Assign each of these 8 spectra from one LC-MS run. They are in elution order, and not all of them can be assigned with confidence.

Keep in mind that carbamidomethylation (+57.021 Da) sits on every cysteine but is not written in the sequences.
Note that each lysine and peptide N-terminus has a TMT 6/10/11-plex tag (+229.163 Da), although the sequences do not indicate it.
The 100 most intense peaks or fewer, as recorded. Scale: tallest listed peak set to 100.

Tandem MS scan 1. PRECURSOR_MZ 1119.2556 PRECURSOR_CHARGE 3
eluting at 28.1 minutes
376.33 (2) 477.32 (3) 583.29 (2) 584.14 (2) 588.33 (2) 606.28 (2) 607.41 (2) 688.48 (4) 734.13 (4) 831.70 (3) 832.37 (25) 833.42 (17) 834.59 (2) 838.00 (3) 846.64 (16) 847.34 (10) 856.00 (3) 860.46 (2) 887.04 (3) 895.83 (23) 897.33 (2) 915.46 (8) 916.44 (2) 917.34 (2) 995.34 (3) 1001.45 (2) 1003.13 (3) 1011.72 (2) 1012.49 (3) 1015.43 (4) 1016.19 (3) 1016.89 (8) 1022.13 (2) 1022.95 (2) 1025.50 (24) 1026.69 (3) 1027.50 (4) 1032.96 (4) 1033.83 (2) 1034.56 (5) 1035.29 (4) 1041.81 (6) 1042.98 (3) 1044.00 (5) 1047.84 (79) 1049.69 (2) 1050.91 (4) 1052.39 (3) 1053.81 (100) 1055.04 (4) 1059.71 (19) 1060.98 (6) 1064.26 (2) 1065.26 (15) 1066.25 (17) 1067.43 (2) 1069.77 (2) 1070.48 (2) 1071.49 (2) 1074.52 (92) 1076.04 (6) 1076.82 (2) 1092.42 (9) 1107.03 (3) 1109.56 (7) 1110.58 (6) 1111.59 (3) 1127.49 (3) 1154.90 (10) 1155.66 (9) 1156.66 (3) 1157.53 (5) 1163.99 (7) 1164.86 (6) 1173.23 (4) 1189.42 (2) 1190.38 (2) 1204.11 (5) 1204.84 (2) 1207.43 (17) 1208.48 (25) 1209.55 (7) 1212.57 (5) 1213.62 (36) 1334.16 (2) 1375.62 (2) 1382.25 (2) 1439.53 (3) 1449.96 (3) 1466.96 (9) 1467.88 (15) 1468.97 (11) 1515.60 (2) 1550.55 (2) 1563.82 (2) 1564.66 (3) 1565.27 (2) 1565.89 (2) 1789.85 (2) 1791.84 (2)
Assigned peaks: y2 +TK (477.32) | y5 +PEE (832.37) | y8 +PPT(+79.97) (1207.43) | y10^2 +QK (847.34) | b2 +TK (688.48) | b8 (1213.62) | b8^2 (607.41) | b14^2 (1074.52) | y6-98 (915.46) | y6-18 (995.34) | y7-98 (1012.49) | y7-18 (1092.42) | y8-98 (1109.56) | y14-98^2 (1022.13) | b12-98 (1563.82) | b14-98^2 (1025.50) | b14-18^2 (1065.26) | b17-98^2 (1212.57) | b13-98^2 or y11-98^2 (846.64) | y11^2 or b13^2 (895.83) | y9-98 or b11-98 (1466.96) | y5+i (833.42) | y6-98+i (916.44)
Sequence: TKPTQAAGPSS(+79.97)PQKPPT(+79.97)PEETK via the M+2 peak - 0.55; alternatively TKPTQAAGPS(+79.97)SPQ(+0.98)KPPT(+79.97)PEETK via the M+1 peak - 0.30; alternatively TKPTQAAGPS(+79.97)SPQKPPT(+79.97)PEETK via the M+2 peak - 0.10

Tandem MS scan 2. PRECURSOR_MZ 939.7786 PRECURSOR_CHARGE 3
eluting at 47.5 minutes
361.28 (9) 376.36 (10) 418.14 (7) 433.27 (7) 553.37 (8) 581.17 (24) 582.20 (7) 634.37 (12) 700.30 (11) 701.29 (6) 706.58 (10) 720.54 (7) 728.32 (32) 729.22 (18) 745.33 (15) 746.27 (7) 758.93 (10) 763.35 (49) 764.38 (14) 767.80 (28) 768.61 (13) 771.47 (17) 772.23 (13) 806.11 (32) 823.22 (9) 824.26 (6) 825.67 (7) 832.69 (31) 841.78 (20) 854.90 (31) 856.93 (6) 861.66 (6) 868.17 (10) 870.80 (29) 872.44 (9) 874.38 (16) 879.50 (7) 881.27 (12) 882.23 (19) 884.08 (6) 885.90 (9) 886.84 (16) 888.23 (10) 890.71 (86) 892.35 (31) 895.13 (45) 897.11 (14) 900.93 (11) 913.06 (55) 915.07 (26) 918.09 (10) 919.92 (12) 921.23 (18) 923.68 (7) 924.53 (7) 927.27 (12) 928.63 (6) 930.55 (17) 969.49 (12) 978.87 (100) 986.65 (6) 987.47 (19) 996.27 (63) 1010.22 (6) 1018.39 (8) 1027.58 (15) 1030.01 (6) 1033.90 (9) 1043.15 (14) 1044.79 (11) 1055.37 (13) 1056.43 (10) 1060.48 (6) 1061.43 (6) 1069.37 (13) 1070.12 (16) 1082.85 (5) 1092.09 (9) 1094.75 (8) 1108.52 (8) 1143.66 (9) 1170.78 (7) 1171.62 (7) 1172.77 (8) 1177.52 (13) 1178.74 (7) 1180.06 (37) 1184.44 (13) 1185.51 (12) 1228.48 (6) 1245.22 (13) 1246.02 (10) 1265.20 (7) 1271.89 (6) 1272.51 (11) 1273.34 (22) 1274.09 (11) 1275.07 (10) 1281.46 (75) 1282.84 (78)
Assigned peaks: y1 +K (376.36) | y2 +G (433.27) | y4 +NS (634.37) | y5 +E (763.35) | y8 +ETD (1108.52) | y11^2 +EKS(+79.97) (881.27) | y17^2 (1228.48) | b1 +M (361.28) | b2 +G (418.14) | b3 +Y (581.17) | b4 +F (728.32) | b7 +PTE (1055.37) | b8 +E (1184.44) | b9^2 +K (771.47) | b10^2 +S(+79.97) (854.90) | b13^2 +ETD (1027.58) | b14^2 +E (1092.09) | y5-18 (745.33) | y9-98 (1177.52) | y11-98^2 (832.69) | y12-98^2 (897.11) | b10-98^2 (806.11) | b13-98^2 (978.87) | b13-18^2 (1018.39) | b14-98^2 (1043.15) | b16-98^2 (1143.66) | y13^2 or y14-98^2 (996.27) | b3+i (582.20) | b4+i (729.22) | y5-18+i (746.27) | y5+i (764.38) | b7+i (1056.43) | b8+i (1185.51)
Sequence: MGYFPTEEKS(+79.97)ETDENSGK via the M+1 peak - 0.95
Explained intensity: 38%
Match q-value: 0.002

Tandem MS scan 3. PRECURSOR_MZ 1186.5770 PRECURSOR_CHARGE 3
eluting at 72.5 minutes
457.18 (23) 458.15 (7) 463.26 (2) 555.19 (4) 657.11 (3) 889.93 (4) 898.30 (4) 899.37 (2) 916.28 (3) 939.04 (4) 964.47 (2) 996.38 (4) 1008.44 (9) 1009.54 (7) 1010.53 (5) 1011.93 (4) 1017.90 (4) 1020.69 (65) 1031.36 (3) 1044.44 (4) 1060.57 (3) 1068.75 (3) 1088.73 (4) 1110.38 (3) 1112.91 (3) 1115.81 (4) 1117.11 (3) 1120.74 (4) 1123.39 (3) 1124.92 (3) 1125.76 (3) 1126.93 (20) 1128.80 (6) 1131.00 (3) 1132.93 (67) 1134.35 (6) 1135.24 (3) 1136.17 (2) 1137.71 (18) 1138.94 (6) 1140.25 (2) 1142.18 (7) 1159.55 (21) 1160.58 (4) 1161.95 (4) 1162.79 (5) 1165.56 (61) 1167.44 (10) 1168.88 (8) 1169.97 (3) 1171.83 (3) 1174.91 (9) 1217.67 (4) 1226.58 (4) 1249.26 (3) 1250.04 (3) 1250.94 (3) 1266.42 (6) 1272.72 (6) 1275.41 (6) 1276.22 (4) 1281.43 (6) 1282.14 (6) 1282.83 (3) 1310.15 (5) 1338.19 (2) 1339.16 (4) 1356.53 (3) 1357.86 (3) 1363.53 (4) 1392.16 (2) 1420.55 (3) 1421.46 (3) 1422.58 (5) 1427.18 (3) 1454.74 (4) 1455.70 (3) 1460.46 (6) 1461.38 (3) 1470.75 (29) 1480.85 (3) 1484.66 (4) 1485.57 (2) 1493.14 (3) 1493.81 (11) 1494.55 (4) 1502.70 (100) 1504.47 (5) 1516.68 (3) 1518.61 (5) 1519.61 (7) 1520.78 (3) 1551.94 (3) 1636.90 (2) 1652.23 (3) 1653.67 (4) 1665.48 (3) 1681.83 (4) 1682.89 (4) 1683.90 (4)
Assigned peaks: y2 +SK (463.26) | y7 (1008.44) | y14 (1681.83) | b3 +SGT(+79.97) (555.19) | b7 (996.38) | b11 (1518.61) | b3-98 (457.18) | b11-98 (1420.55) | b3-98+i (458.15) | b11-98+i (1421.46) | y14+i (1682.89)
Sequence: SGT(+79.97)PTQDEM(+15.99)MDKPTSSSVDTMSLLSK via the M+1 peak - 0.35; alternatively S(+79.97)GTPTQDEM(+15.99)MDKPTSSSVDTMSLLSK via the M+1 peak - 0.10

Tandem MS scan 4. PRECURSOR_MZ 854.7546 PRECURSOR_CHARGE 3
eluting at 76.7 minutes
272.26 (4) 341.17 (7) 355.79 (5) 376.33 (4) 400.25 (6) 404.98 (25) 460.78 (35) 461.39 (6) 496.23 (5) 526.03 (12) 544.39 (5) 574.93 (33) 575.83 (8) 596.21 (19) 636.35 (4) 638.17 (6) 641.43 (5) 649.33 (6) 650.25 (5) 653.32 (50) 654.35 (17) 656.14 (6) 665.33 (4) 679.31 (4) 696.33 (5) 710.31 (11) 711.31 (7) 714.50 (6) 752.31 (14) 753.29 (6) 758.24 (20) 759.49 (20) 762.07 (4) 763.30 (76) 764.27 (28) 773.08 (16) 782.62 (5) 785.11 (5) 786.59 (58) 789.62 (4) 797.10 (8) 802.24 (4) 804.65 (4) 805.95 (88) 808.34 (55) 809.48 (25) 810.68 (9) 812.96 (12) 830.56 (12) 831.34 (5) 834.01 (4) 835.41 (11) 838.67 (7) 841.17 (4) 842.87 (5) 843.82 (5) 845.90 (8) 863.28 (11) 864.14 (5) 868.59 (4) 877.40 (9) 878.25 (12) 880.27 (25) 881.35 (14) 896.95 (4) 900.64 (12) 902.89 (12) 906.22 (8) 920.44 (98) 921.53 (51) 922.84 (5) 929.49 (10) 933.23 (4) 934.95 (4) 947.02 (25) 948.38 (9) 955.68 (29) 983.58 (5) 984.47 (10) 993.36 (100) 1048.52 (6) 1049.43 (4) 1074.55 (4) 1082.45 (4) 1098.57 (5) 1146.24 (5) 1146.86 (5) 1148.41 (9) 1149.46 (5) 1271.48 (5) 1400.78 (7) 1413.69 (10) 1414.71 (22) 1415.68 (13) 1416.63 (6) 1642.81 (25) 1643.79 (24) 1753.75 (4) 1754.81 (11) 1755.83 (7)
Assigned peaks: y1 +K (376.33) | y3 +PA (544.39) | y5 +PS(+79.97) (808.34) | y5^2 (404.98) | y8 +PGW (1148.41) | y8^2 (574.93) | y12^2 (789.62) | b2 +LG (400.25) | b6 (758.24) | b8 +PE (984.47) | b12 (1413.69) | b15 +PGW (1753.75) | b15^2 (877.40) | y5-98 (710.31) | y5-98^2 (355.79) | b5-18 (641.43) | b15-18^2 (868.59) | y14^2 or y15-98^2 (902.89) | y5+i (809.48) | y8+i (1149.46)
Sequence: LGMAGVPEDGEQPGWPS(+79.97)PAK via the M+1 peak - 0.85
Explained intensity: 18%
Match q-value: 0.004

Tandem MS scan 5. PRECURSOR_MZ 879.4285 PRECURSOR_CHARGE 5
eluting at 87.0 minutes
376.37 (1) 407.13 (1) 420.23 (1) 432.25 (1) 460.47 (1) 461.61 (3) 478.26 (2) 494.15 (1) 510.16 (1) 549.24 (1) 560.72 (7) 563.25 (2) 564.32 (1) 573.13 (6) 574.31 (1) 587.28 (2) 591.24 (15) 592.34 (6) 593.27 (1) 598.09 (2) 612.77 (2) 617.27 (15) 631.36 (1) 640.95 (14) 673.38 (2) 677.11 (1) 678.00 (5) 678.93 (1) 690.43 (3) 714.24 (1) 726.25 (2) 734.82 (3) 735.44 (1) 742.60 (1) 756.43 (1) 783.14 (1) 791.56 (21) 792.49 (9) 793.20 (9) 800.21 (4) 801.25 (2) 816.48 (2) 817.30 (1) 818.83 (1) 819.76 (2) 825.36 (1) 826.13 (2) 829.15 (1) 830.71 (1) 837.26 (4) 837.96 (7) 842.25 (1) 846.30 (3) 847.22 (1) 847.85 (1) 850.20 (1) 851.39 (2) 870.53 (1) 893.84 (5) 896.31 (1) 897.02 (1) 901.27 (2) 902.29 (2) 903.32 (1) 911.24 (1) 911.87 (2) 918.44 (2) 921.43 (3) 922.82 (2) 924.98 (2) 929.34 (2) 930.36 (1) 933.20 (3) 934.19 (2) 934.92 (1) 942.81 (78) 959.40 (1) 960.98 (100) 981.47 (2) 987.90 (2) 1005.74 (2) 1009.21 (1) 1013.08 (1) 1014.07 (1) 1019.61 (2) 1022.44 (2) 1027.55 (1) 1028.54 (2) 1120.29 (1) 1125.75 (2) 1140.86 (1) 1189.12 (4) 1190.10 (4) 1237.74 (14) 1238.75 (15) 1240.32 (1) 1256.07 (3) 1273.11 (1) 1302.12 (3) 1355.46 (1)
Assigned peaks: y8 (846.30) | y12^2 (678.00) | y17^2 (942.81) | y23^2 (1237.74) | b1 +K (587.28) | b10^2 (734.82) | b15^2 (960.98) | b5-98^2 (461.61) | b20-18^2 (1190.10) | y8+i (847.22)
Sequence: KPPGT(+79.97)PPPSALPLGAPPPDALPPGPT(+79.97)PEDS(+79.97)PSLETGSR - 0.60; alternatively KPPGTPPPS(+79.97)ALPLGAPPPDALPPGPT(+79.97)PEDS(+79.97)PSLETGSR - 0.10; alternatively KPPGT(+79.97)PPPSALPLGAPPPDALPPGPTPEDS(+79.97)PS(+79.97)LETGSR - 0.05; alternatively KPPGT(+79.97)PPPSALPLGAPPPDALPPGPT(+79.97)PEDSPS(+79.97)LETGSR - 0.05

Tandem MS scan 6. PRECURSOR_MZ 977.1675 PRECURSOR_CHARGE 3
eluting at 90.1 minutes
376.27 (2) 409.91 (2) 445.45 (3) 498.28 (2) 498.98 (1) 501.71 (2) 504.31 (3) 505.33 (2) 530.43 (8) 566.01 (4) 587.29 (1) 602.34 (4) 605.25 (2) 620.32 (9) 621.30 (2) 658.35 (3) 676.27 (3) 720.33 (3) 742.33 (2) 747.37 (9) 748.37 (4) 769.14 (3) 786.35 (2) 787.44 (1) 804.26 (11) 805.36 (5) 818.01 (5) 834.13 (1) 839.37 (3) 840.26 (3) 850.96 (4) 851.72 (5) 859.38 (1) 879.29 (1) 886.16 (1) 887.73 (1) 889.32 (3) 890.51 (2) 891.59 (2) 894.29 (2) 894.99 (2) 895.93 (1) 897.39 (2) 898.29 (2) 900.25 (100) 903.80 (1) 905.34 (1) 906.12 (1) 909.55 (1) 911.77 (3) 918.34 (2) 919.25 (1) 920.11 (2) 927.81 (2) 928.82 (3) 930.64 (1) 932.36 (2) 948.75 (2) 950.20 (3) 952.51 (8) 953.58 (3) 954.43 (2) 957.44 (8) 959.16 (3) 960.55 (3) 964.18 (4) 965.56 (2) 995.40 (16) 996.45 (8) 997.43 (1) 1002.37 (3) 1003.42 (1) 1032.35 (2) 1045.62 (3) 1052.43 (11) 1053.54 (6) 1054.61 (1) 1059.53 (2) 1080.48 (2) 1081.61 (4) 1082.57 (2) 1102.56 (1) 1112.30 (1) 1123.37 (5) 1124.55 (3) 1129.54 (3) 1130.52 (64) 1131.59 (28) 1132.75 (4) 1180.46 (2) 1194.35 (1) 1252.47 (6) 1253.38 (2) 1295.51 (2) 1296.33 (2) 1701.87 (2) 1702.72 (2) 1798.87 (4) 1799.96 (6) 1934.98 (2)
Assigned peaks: y6 (620.32) | y8 +PT(+79.97) (898.29) | y9 +P (995.40) | y9^2 (498.28) | y10 +G (1052.43) | y11 +A (1123.37) | y18 (1798.87) | y18^2 (900.25) | y20^2 +GA (964.18) | b4 (676.27) | b5 +A (747.37) | b7 +AA (889.32) | b8 +L (1002.37) | b9 +G (1059.53) | b9^2 (530.43) | b10 +A (1130.52) | y6-18 (602.34) | y9-98 (897.39) | y18-98^2 (850.96) | b4-18 (658.35) | b6-98 (720.33) | b11-98 (1129.54) | y6+i (621.30) | b5+i (748.37) | b7+i (890.51) | y9+i (996.45) | b8+i (1003.42) | y10+i (1053.54) | y11+i (1124.55) | b10+i (1131.59)
Sequence: T(+79.97)PPAAAALGAPPPLVTAAGPPT(+79.97)PPGPPR via the M+1 peak - 0.99
Explained intensity: 64%

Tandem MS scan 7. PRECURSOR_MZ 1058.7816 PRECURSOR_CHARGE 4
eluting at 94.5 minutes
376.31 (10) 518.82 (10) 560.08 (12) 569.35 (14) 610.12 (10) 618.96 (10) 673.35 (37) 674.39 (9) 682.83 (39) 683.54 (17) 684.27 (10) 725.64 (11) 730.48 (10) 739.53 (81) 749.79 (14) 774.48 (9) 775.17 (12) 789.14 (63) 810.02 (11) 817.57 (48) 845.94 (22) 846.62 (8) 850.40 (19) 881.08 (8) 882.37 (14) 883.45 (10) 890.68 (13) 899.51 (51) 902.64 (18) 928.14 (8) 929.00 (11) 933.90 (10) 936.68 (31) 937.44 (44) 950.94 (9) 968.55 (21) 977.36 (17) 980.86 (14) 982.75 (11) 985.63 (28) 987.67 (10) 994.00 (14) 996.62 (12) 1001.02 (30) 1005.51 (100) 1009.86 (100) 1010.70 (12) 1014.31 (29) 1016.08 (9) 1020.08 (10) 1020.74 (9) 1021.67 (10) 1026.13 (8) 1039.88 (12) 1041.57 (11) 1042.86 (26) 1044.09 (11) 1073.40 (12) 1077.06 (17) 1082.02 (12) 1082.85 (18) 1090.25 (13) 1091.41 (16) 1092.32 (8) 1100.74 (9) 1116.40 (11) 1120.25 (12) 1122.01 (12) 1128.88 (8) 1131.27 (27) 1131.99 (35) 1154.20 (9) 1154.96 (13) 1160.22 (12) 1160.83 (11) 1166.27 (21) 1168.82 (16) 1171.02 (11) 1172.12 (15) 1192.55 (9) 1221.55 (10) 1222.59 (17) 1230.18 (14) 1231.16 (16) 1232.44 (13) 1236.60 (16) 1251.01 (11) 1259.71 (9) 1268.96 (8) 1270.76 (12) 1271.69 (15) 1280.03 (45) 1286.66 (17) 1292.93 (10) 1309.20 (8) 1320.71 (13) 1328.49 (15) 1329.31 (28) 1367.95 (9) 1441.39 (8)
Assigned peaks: y1 +K (376.31) | y4 +PAE (673.35) | y18^2 (1271.69) | b6 (899.51) | b7^2 +H (518.82) | b8^2 +T (569.35) | b9 +V (1236.60) | b9^2 (618.96) | b10^2 +Q (682.83) | b11^2 +L (739.53) | b12^2 +V (789.14) | b13^2 +G (817.57) | b15^2 +GL (902.64) | b18^2 +S(+79.97)PL (1091.41) | b23^2 (1367.95) | b16-98^2 (937.44) | y16^2 or b27^3 (1131.99) | y4+i (674.39)
Sequence: ELLVSQHTVQLVGGLS(+79.97)PLSS(+79.97)PSDTKAES(+79.97)PAEK - 0.70; alternatively ELLVSQHTVQLVGGLS(+79.97)PLSSPS(+79.97)DTKAES(+79.97)PAEK - 0.10

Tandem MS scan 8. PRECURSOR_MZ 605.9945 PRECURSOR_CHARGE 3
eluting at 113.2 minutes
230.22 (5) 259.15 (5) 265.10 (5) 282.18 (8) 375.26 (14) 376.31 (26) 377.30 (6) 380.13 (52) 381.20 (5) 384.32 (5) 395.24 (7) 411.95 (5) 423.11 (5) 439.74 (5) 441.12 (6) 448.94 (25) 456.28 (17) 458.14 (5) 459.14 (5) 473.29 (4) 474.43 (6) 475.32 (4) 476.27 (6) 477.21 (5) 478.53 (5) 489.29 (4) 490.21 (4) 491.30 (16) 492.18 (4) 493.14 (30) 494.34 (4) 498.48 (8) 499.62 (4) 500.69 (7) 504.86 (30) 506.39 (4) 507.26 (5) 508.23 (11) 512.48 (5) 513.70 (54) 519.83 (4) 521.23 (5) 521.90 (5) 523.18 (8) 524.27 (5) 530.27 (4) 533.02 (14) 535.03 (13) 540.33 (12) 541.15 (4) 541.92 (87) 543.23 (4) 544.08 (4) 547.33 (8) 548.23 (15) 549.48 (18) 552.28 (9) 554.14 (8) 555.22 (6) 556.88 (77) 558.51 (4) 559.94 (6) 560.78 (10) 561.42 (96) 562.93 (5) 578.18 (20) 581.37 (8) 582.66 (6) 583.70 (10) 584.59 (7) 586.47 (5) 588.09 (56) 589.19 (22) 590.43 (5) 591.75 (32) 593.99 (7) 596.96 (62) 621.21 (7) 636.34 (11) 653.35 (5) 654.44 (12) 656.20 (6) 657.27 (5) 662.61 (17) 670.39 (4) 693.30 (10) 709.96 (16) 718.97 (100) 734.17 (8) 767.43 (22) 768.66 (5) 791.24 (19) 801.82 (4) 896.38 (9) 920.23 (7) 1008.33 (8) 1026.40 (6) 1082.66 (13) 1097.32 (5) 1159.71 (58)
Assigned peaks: y3 +PS(+79.97)P (380.13) | y4 +L (493.14) | y5 +Q (621.21) | y7 +GL (791.24) | b2 +II (456.28) | b4 +PT (654.44) | b6 +LE (896.38) | b6^2 (448.94) | b7^2 +E (513.70) | b8 +G (1082.66) | b8^2 (541.92) | b10^2 +LQ (662.61) | b11^2 +L (718.97) | y3-98 (282.18) | y4-98 (395.24) | y5-98 (523.18) | y7-98 (693.30) | b11-18^2 (709.96) | y6-98 or b4-18 (636.34) | b5 or b12^2 (767.43) | y3+i (381.20) | y4+i (494.34)
Sequence: IIPTLEEGLQLPS(+79.97)P - 0.90
Error: -0.9 ppm
Explained intensity: 37%
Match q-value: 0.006
Peptide ends: one end was not made by the enzyme

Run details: This sample is of Homo sapiens origin. Sample details: strain: HEK293T; material: cells; extract: phosphopeptide enrichment (Fe-NTA); fraction: 6. Protease: trypsin. The peptide ions were fragmented by CID; the mass spectrometer was Orbitrap Fusion Lumos. Fragment tolerance: 0.5 m/z.